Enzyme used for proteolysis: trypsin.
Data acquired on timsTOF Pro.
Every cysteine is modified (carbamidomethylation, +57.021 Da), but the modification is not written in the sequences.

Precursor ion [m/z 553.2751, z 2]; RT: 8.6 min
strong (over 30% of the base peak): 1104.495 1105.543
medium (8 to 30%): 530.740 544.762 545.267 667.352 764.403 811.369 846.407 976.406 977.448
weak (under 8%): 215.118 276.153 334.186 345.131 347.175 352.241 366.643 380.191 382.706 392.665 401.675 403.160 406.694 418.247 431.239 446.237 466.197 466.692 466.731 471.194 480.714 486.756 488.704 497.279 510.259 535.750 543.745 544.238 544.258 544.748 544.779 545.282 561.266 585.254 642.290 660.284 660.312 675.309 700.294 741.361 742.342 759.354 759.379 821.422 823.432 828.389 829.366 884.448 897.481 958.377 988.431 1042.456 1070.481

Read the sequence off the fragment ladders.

Precursor (2+) at m/z 553.2751: neutral mass 1104.536 Da.

y series, C-terminal end first, starting from the mass of water plus a proton (19.018):
y 431.239: +412.221 = an unassigned stretch
y 545.282: +114.043 = N
y 660.312: +115.030 = a mass that would fit D
y 759.379: +99.067 = V
y 846.407: +87.028 = S
y 977.448: +131.041 = M
From the last y ion up to MH+: 128.09 = K

Series: b; read from: N-terminus; start: a proton (1.007):
b 347.175: +346.168 = an unassigned stretch
b 446.237: +99.062 = V
b 561.266: +115.029 = a mass that would fit D
b 675.309: +114.043 = N
Step from the last b ion to MH+ less water: 412.22 = an unassigned stretch

Reading, N- to C-terminus: KMSV{115.029}N{412.221} (unresolved stretches are given as masses).

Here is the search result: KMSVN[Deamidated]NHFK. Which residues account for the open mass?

The gap of 115.029 is N[Deamidated], calculated 115.027.
The gap of 412.221 is HFK, calculated 412.222.
Peptide mass: 1104.539 Da (calculated).

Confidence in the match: 0.99
Fragment annotation: 1105.543 -> precursor, 846.407 -> y7, 977.448 -> y8, 544.762 -> precursor-NH3^2+, 545.282 -> y4, 660.312 -> y5, 561.266 -> b5, 828.389 -> y7-H2O, 544.238 -> b5-NH3, 759.379 -> y6, 675.309 -> b6, 431.239 -> y3, 347.175 -> b3, 380.191 -> y6^2+, 446.237 -> b4, 480.714 -> y8-NH3^2+, 418.247 -> a4, 406.694 -> b7^2+, 742.342 -> y6-NH3